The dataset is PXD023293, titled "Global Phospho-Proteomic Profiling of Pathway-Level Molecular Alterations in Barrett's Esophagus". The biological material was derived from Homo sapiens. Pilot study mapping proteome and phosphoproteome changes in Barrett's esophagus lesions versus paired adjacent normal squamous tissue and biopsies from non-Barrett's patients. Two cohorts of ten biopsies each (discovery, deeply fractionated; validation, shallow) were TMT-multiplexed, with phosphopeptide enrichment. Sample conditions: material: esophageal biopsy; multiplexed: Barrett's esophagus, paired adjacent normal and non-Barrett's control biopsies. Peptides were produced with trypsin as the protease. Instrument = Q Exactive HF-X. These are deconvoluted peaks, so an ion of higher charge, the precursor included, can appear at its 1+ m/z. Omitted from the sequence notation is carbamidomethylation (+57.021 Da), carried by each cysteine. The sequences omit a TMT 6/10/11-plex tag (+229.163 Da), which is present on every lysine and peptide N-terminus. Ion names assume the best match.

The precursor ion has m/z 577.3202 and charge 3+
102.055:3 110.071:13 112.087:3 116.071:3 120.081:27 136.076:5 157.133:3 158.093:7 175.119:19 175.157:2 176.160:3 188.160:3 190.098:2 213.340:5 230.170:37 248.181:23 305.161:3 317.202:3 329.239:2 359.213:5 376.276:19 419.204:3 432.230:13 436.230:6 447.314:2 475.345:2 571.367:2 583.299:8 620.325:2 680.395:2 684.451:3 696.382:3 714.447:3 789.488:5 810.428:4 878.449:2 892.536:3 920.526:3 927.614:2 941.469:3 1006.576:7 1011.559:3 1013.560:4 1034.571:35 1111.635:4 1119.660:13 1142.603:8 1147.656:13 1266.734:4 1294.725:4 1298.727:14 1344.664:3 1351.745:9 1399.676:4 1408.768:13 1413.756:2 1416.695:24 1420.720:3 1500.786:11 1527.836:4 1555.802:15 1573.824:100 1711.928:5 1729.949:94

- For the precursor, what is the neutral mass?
  Multiplying (m/z − 1.00728) by 3 gives a neutral mass of 1728.939 Da.

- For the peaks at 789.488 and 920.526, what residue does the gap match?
  With a residue mass of 131.040, methionine (M) matches the gap of 131.038.

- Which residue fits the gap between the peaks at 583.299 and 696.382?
  A residue mass of 113.084, that of leucine or isoleucine (L/I), matches the observed gap of 113.083.

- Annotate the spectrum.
  m/z 175.12: y1
m/z 436.23: y4
m/z 583.30: y5
m/z 696.38: y6
m/z 810.43: y7
m/z 941.47: y8
m/z 1298.73: y9
m/z 1413.76: y10
m/z 317.20: b1
m/z 432.23: b2
m/z 789.49: b3
m/z 920.53: b4
m/z 1034.57: b5
m/z 1147.66: b6
m/z 1294.73: b7
m/z 1351.75: b8
m/z 1408.77: b9
m/z 158.09: y1-NH3
m/z 305.16: y2-NH3
m/z 419.20: y4-NH3
m/z 892.54: a4
m/z 1006.58: a5
m/z 1119.66: a6
m/z 1266.73: a7
m/z 1729.95: precursor
m/z 112.09: immonium R-NH3
m/z 120.08: immonium F
m/z 230.17: intact tag

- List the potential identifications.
  SDKMNIFGGFR
Conf.: high
Close rivals: none close

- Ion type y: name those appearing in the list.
  y1, y4, y5, y6, y7, y8, y9 and y10.